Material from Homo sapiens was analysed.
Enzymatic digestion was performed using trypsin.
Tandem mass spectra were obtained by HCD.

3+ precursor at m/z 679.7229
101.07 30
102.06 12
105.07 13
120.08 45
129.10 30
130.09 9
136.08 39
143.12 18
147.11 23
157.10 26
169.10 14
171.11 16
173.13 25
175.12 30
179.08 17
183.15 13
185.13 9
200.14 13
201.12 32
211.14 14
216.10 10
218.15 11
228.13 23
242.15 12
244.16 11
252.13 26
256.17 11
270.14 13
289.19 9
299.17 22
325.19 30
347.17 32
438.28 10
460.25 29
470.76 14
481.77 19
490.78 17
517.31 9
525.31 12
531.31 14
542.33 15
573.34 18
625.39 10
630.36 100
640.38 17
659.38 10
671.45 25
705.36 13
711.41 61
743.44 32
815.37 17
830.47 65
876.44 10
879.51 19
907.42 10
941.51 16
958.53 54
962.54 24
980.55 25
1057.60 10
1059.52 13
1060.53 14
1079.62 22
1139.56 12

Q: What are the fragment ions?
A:
* 175.12 = y1 +R
* 347.17 = y3 +GD
* 460.25 = y4 +L
* 573.34 = y5 +L
* 630.36 = y6 +G
* 743.44 = y7 +L
* 830.47 = y8 +S
* 958.53 = y9 +Q
* 1057.60 = y10 +V
* 640.38 = b5
* 711.41 = b6 +A
* 879.51 = b8 +PA
* 980.55 = b9 +T
* 490.78 = b9++
* 1079.62 = b10 +V
* 941.51 = y9-NH3
* 470.76 = y9-H2O++
* 481.77 = b9-H2O++
* 531.31 = b10-H2O++
* 143.12 = LG-CO internal
* 169.10 = AP internal
* 171.11 = LG internal
* 173.13 = TV-CO internal
* 200.14 = VQ-CO internal
* 201.12 = TV internal
* 216.10 = QS internal
* 228.13 = VQ internal
* 242.15 = LQ internal
* 252.13 = PAT-H2O internal
* 270.14 = PAT internal
* 101.07 = Imm-Q
* 102.06 = Imm-E

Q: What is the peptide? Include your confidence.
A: IRELQAPATVQSLGLLGDR
Assignment confidence: secure, 99%